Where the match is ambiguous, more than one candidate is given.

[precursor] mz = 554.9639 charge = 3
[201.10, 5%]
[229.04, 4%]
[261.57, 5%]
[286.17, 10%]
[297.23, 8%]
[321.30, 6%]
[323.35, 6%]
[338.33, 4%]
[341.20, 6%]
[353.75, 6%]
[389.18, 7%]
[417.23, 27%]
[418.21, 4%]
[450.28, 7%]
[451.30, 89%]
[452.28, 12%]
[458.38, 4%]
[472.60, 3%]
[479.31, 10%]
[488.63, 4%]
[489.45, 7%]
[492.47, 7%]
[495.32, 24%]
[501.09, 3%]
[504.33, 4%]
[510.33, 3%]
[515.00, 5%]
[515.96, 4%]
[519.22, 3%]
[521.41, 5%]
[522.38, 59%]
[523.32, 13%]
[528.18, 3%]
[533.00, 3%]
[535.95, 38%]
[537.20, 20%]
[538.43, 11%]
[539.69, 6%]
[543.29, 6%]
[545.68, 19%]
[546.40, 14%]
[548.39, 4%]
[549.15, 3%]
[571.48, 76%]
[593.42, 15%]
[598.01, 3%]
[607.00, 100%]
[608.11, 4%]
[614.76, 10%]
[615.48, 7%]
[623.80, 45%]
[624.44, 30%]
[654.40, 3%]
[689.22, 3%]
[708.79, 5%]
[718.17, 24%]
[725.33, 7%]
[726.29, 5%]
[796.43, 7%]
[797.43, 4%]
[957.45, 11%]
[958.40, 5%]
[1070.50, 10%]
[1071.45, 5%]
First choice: DLGMPDGEAALAAK[TMTpro] [99%]
Formula: C65[13C]7H120N16[15N]2O24S
Calculated monoisotopic mass: 1661.8619 Da
Backbone bonds with an ion: 8 of 13
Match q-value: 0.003
Organism: Homo sapiens
Precursor neutral mass: 1661.870 Da
What each peak is: y1 451.30; y2 522.38; y3 593.42; y3 2+ 297.23; y4 2+ 353.75; y7 2+ 489.45; y10 2+ 623.80; y12 2+ 718.17; b3 286.17; b4 417.23; b10 957.45; b10 2+ 479.31; b11 1070.50; b11 2+ 535.95; b12 2+ 571.48; b13 2+ 607.00; y2-H2O 504.33; a2 201.10; b4 isotope 418.21; y1 isotope 452.28; y2 isotope 523.32; b10 isotope 958.40; b11 isotope 1071.45

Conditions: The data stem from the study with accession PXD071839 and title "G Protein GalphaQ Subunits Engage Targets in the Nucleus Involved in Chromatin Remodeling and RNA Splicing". The sample under study is from Homo sapiens. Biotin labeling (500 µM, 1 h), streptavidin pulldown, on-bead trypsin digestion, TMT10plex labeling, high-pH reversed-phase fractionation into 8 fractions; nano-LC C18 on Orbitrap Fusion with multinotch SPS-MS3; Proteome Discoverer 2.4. Sample details: strain: HEK293A; material: cells; extract: streptavidin pulldown of biotinylated proteins; multiplexed conditions: Galphaq(Q209L)-TurboID, Galphaq(wild type)-TurboID, TurboID-CaaX control. The protease here was trypsin. Note that the data were acquired on Orbitrap Fusion with CID fragmentation. Fragment m/z values are accurate only to about 0.5.